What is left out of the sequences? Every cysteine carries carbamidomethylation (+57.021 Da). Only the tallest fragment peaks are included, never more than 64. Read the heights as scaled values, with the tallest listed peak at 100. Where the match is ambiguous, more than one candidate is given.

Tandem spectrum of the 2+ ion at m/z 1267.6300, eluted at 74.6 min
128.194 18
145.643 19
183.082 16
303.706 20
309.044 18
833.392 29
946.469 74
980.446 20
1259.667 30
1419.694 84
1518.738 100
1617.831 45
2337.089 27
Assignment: QLADGSMDVVVCTLVLCSVQSPR, about even
Explained peaks: 833.392: y7, 946.469: y8, 1259.667: y11, 1419.694: y12, 1617.831: y14

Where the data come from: The origin of the sample is Homo sapiens. Sample conditions: run type: fraction series; material: kidney cortex biopsy, pooled; fraction: gel slice 19. The protein sample was treated with trypsin for digestion. Tandem mass spectra were obtained on Q Exactive HF.